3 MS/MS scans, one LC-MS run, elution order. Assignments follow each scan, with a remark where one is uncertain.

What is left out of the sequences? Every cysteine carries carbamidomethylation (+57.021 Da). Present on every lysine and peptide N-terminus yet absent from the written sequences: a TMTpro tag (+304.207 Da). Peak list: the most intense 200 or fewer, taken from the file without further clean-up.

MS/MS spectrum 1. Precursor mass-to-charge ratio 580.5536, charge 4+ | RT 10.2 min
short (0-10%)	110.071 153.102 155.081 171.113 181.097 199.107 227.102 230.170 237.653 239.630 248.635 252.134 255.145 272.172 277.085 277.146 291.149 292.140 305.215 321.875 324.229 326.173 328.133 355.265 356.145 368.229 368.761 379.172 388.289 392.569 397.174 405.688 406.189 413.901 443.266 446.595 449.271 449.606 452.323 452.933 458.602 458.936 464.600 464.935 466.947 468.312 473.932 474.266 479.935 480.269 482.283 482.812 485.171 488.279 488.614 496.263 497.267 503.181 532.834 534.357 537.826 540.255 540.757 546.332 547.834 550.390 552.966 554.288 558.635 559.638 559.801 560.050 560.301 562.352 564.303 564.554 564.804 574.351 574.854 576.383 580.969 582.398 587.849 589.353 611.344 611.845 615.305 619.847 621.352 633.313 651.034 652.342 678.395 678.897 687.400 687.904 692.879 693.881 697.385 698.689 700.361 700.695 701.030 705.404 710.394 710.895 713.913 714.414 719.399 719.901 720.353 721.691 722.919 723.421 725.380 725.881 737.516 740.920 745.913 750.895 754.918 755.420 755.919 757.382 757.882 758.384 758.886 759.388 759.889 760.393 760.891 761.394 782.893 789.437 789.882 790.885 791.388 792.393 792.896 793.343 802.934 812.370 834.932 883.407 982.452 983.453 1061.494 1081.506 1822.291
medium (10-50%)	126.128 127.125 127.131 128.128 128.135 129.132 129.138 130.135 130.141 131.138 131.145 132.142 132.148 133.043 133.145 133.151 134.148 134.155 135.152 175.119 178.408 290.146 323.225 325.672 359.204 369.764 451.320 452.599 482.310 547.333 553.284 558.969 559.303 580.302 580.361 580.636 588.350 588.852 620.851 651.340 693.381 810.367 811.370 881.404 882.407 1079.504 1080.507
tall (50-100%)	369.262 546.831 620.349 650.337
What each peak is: 175.119 is y1, 272.172 is y2, 359.204 is y3, 496.263 is y4, 248.635 is y4++, 553.284 is y5, 277.146 is y5++, 650.337 is y6, 325.672 is y6++, 810.367 is y7, 405.688 is y7++, 881.404 is y8, 982.452 is y9, 1079.504 is y10, 540.255 is y10++, 737.516 is b1, 369.262 is b1++, 482.310 is b3++, 546.831 is b4++, 620.349 is b5++, 719.399 is b7++, 754.918 is b8++, 834.932 is b9++, 255.145 is y2-NH3, 239.630 is y4-H2O++, 633.313 is y6-NH3, 793.343 is y7-NH3, 397.174 is y7-NH3++, 1061.494 is y10-H2O, 537.826 is b4-H2O++, 611.344 is b5-H2O++, 710.394 is b7-H2O++, 745.913 is b8-H2O++, 564.303 is prec-CH4SO++++, 580.302 is prec++++, 155.081 is int. PG, 171.113 is int. PT-CO, 181.097 is int. PT-H2O, 199.107 is int. PT, 227.102 is int. PE, 277.085 is int. EM[+15.9949], 292.140 is int. PGH, 356.145 is int. PEE, 379.172 is int. PGHS, 503.181 is int. PEEM[+15.9949], 110.071 is imm(H), 133.043 is imm(C(cam)), 305.215 is cleaved tag, 126.128 is reporter, 127.125 is reporter, 127.131 is reporter, 128.128 is reporter, 128.135 is reporter, 129.132 is reporter, 129.138 is reporter, 130.135 is reporter, 130.141 is reporter, 131.138 is reporter, 131.145 is reporter, 132.142 is reporter, 132.148 is reporter, 133.145 is reporter, 133.151 is reporter, 134.148 is reporter, 134.155 is reporter, 135.152 is reporter, 326.173 is y6++ isotope, 369.764 is b1++ isotope, 406.189 is y7++ isotope, 482.812 is b3++ isotope, 497.267 is y4 isotope, 540.757 is y10++ isotope, 547.333 is b4++ isotope, 547.834 is b4++ 2nd isotope, 554.288 is y5 isotope, 564.554 is prec-CH4SO++++ isotope, 564.804 is prec-CH4SO++++ 2nd isotope, 611.845 is b5-H2O++ isotope, 620.851 is b5++ isotope, 621.352 is b5++ 2nd isotope, 651.340 is y6 isotope, 652.342 is y6 2nd isotope, 710.895 is b7-H2O++ isotope, 719.901 is b7++ isotope, 755.420 is b8++ isotope, 755.919 is b8++ 2nd isotope, 811.370 is y7 isotope, 812.370 is y7 2nd isotope, 882.407 is y8 isotope, 883.407 is y8 2nd isotope, 983.453 is y9 isotope, 1080.507 is y10 isotope, 1081.506 is y10 2nd isotope
Best match: KPEEM[+15.9949]PTACPGHSPR at M+1, probability 99%

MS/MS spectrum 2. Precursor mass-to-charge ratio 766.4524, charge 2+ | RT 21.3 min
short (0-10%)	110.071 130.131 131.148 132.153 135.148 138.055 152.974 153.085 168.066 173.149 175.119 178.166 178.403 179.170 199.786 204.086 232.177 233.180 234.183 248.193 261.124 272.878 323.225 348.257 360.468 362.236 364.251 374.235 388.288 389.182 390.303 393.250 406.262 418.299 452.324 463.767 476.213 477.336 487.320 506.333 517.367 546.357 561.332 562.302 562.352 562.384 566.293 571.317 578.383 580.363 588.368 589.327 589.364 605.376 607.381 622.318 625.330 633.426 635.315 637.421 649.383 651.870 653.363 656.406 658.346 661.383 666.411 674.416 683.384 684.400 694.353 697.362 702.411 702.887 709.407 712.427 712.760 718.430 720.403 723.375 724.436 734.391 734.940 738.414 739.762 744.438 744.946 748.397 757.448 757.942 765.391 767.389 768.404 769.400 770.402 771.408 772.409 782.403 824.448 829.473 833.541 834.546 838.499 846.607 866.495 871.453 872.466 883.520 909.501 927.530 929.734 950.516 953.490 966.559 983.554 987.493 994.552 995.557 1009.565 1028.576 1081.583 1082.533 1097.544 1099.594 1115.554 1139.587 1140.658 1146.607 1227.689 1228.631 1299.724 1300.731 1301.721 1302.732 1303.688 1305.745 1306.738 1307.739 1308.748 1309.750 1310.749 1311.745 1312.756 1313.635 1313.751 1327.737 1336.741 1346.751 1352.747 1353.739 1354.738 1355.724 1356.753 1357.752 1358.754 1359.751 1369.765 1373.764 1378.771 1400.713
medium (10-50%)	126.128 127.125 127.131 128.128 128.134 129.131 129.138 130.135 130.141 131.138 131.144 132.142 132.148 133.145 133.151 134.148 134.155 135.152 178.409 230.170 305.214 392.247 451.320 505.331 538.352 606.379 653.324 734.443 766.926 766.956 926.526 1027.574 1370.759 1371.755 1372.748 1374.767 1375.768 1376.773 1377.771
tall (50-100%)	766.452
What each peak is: 451.320 is y1, 538.352 is y2, 666.411 is y3, 829.473 is y4, 926.526 is y5, 463.767 is y5++, 1027.574 is y6, 1140.658 is y7, 392.247 is b1, 505.331 is b2, 606.379 is b3, 866.495 is b5, 994.552 is b6, 1081.583 is b7, 649.383 is y3-NH3, 909.501 is y5-NH3, 1009.565 is y6-H2O, 487.320 is b2-H2O, 588.368 is b3-H2O, 364.251 is a1, 477.336 is a2, 578.383 is a3, 838.499 is a5, 966.559 is a6, 757.448 is prec-H2O++, 766.452 is prec++, 389.182 is int. PYQ, 476.213 is int. PYQS, 305.214 is cleaved tag, 126.128 is reporter, 127.125 is reporter, 127.131 is reporter, 128.128 is reporter, 128.134 is reporter, 129.131 is reporter, 129.138 is reporter, 130.131 is reporter, 130.135 is reporter, 130.141 is reporter, 131.138 is reporter, 131.144 is reporter, 131.148 is reporter, 132.142 is reporter, 132.148 is reporter, 132.153 is reporter, 133.145 is reporter, 133.151 is reporter, 134.148 is reporter, 134.155 is reporter, 135.148 is reporter, 135.152 is reporter, 393.250 is b1 isotope, 452.324 is y1 isotope, 506.333 is b2 isotope, 607.381 is b3 isotope, 766.956 is prec++ isotope, 927.530 is y5 isotope, 995.557 is b6 isotope, 1028.576 is y6 isotope
Best match: SLTPYQSK, probability 99%

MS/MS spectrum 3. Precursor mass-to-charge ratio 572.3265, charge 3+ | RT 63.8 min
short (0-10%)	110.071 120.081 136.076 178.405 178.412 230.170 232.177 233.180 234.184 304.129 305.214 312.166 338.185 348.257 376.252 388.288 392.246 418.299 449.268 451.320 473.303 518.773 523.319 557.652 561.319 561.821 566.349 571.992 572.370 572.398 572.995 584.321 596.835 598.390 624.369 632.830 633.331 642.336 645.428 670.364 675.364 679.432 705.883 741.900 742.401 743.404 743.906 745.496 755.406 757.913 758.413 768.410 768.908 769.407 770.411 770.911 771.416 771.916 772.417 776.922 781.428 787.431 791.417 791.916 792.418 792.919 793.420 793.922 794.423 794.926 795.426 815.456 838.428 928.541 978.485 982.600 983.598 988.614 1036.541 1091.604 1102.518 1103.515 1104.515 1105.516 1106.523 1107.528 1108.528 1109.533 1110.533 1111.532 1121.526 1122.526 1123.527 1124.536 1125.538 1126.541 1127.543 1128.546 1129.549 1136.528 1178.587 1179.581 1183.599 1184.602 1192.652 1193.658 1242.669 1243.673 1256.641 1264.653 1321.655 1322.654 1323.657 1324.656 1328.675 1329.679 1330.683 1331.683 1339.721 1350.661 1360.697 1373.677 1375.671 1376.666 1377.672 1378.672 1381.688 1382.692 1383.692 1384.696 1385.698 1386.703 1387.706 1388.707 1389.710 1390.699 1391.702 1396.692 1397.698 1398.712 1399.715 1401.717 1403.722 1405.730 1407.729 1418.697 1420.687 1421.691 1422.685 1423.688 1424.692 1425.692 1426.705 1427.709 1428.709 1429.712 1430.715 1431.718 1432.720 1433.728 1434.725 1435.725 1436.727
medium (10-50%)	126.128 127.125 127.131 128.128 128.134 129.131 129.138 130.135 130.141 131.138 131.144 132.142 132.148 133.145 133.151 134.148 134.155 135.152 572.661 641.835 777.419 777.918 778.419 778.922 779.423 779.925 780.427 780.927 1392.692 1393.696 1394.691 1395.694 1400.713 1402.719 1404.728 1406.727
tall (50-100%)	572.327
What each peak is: 451.320 is y1, 815.456 is y4, 928.541 is y5, 1091.604 is y6, 1192.652 is y7, 596.835 is y7++, 1339.721 is y8, 670.364 is y8++, 376.252 is b1, 523.319 is b2, 624.369 is b3, 787.431 is b4, 1264.653 is b8, 348.257 is a1, 572.327 is prec+++, 120.081 is imm(F), 136.076 is imm(Y), 305.214 is cleaved tag, 126.128 is reporter, 127.125 is reporter, 127.131 is reporter, 128.128 is reporter, 128.134 is reporter, 129.131 is reporter, 129.138 is reporter, 130.135 is reporter, 130.141 is reporter, 131.138 is reporter, 131.144 is reporter, 132.142 is reporter, 132.148 is reporter, 133.145 is reporter, 133.151 is reporter, 134.148 is reporter, 134.155 is reporter, 135.152 is reporter, 572.661 is prec+++ isotope, 572.995 is prec+++ 2nd isotope, 1193.658 is y7 isotope
Best match: AFTYINLDK and a sodium ion in place of a proton (+21.982 Da), position not fixed by the fragments, probability 40%

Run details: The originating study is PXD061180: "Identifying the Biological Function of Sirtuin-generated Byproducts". organism=Homo sapiens. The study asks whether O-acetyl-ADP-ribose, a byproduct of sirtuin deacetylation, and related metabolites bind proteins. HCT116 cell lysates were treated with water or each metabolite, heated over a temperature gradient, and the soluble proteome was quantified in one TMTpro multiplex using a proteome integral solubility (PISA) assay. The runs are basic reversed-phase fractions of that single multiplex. Conditions of this sample: strain: HCT116; material: cell lysate; extract: soluble fraction after 48-58 °C heat gradient; multiplexed treatments: water control, O-acetyl-ADP-ribose, ADP-ribose, nicotinamide, NAD, AMP (1 mM each). Digestion of the proteins employed trypsin. MS instrument: Orbitrap Fusion Lumos | fragmentation: HCD.